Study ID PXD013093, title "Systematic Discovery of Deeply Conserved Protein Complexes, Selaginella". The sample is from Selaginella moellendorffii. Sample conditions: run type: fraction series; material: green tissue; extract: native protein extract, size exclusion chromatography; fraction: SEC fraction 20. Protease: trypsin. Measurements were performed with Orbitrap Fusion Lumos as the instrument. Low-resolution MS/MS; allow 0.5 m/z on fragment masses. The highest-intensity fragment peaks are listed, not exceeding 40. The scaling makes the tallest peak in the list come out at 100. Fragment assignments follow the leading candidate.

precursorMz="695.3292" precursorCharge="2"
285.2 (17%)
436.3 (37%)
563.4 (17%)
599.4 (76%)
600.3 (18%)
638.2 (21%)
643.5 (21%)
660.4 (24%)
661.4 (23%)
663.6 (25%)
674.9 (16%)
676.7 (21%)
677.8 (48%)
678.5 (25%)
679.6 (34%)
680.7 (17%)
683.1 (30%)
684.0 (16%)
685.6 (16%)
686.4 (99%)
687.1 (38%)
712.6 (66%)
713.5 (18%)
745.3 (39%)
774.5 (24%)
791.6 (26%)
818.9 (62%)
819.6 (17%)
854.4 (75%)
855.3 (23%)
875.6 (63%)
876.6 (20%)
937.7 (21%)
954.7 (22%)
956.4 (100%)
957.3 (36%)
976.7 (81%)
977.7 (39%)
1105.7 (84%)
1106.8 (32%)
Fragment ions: y3 436.3, y4 599.4, y5 712.6, y6 875.6, y7 976.7, y8 1105.7, b3 285.2, b6 678.5, b7 791.6, b8 954.7, b7-NH3 774.5, precursor-H2O^2+ 686.4, y4 isotope 600.3, y5 isotope 713.5, y6 isotope 876.6, y7 isotope 977.7, y8 isotope 1106.8
Interpretation: NGLETYLYNM(+15.99)R
Certainty: firm
Modifications: oxidation on M10
Theoretical neutral mass: 1388.6395 Da
Mass error: +3.2 ppm
Bonds covered: 6 of 10
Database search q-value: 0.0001